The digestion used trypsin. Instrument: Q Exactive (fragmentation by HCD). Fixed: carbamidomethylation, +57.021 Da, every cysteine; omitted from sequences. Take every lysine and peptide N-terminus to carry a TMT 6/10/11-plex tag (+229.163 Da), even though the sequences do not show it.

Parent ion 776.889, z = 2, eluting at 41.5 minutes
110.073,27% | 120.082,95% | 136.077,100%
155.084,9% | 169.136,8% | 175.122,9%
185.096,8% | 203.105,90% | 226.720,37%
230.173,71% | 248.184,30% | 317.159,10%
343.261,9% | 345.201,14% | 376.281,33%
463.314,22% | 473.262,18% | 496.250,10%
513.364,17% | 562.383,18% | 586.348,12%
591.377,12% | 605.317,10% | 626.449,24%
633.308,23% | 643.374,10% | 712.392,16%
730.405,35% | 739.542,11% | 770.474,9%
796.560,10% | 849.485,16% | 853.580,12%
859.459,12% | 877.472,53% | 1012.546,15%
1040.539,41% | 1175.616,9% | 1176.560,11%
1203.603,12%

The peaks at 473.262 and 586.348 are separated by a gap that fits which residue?
They sit 113.086 apart, and that matches leucine or isoleucine (L/I) (residue mass 113.084).

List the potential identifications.
DQIGSFYYFPS
Confidence: 0.99
Other contenders: none

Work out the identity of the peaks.
203.11 = y2, 345.20 = b1, 473.26 = b2, 586.35 = b3, 643.37 = b4, 730.41 = b5, 877.47 = b6, 1040.54 = b7, 1203.60 = b8, 185.10 = y2-H2O, 712.39 = b5-H2O, 859.46 = b6-H2O, 849.49 = a6, 1012.55 = a7, 1175.62 = a8, 120.08 = immonium F, 136.08 = immonium Y, 230.17 = cleaved tag

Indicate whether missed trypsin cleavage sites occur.
No missed sites.

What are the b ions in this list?
b1, b2, b3, b4, b5, b6, b7 and b8.